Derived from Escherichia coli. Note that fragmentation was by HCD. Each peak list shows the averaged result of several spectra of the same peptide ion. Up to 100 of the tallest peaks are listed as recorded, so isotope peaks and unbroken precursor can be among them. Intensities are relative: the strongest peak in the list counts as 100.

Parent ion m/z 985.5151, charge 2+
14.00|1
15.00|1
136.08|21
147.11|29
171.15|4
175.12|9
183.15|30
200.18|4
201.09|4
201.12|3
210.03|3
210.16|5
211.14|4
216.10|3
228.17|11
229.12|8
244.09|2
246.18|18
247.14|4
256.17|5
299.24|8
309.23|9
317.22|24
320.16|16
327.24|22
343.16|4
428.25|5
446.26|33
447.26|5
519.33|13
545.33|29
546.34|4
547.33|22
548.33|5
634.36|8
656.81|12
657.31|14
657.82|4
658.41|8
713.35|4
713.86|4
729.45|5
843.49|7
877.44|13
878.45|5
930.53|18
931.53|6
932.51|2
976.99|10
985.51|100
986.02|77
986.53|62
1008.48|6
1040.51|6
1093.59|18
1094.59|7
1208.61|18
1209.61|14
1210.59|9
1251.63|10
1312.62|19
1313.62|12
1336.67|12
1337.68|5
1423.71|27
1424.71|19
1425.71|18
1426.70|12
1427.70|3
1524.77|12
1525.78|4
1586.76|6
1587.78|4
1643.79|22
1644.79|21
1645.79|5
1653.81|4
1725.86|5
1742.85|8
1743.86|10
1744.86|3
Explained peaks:
985.51 precursor^2
986.02 precursor^2 13C
986.53 precursor^2 13C2
446.26 y4
147.11 y1
545.33 y5
1423.71 y13
317.22 y3
1643.79 y15
327.24 b3
547.33 b5
136.08 Imm-Y
1644.79 y15 13C
1424.71 y13 13C
1312.62 b12
1425.71 y13 13C2
1093.59 y10
1208.61 y11
246.18 y2
930.53 y9
320.16 int VGY
657.31 b12^2 13C
1209.61 y11 13C
877.44 b8
519.33 a5
656.81 b12^2
1336.67 y12
1426.70 y13 13C3
1524.77 b14
1313.62 b12 13C
228.17 b2
1743.86 y16 13C
309.23 b3-18
634.36 b6
1742.85 y16
299.24 a3
658.41 y6
229.12 int VE
1094.59 y10 13C
843.49 y8
1586.76 y14
931.53 y9 13C
1040.51 b9
210.16 b2-18
1337.68 y12 13C
428.25 y4-18
729.45 y7
256.17 int VVG
1645.79 y15 13C2
878.45 b8 13C
447.26 y4 13C
548.33 b5 13C
1653.81 b15
1525.78 b14 13C
657.82 b12^2 13C2
713.86 b13^2 13C
713.35 b13^2
546.34 y5 13C
1587.78 y14 13C
201.09 int EA
200.18 a2
211.14 b2-17
216.10 int SQ
1744.86 y16 13C2
201.12 int VE-28
244.09 int QD
Call: KVVGYSQDYSNAIVEAVK, almost certain
PTMs: none; Molecular formula: C88H140N22O29; Theoretical neutral mass: 1969.0157 Da; Share of listed intensity explained: 91%; Bonds covered: 16 of 17; From protein: Glutamate/aspartate import solute-binding protein (gltI, P37902); Organism: Escherichia coli